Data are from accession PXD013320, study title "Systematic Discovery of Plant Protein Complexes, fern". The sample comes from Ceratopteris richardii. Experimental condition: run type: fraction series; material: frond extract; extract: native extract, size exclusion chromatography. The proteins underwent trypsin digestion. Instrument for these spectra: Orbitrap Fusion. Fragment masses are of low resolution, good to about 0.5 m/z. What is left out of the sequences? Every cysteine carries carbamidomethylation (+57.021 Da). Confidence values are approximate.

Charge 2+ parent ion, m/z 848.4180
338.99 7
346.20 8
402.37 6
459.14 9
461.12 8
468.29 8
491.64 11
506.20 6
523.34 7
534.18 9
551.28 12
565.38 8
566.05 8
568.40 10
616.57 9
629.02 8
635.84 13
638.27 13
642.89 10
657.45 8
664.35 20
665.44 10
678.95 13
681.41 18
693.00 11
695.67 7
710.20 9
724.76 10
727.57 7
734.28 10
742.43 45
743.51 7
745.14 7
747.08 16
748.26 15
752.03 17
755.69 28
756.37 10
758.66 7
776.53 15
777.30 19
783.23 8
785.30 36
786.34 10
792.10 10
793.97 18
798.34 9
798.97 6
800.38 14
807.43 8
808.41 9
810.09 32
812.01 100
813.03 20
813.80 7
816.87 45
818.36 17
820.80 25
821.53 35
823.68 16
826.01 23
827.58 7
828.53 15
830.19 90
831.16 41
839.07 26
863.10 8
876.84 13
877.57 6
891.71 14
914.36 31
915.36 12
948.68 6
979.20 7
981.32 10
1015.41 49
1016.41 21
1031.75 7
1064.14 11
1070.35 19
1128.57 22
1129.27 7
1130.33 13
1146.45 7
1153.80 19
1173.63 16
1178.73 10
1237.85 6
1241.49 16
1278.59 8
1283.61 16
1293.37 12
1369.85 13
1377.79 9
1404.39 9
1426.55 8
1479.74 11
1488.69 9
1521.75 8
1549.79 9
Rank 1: VLNQLLTEM(+15.99)DGM(+15.99)TAK
Reliability: confident
PTMs: oxidation on M9 and oxidation on M12
Share of listed intensity explained: 25%
Bonds covered: 11 of 14
Observed mass: 1694.821 Da
Ion assignments:
- y9, 1015.41
- y13(2+), 742.43
- y7, 785.30
- y8, 914.36
- y10, 1128.57
- y9 iso1, 1016.41
- b6-17, 664.35
- b6, 681.41
- y11, 1241.49
- b10, 1173.63
- y6, 638.27
- y8 iso1, 915.36
- b5-17, 551.28
- b5, 568.40
- y7 iso1, 786.34
- b6-17 iso1, 665.44
- b14, 1549.79
- b12, 1377.79
- a14, 1521.75
- y5, 523.34
- y14(2+), 798.97
- y5-17, 506.20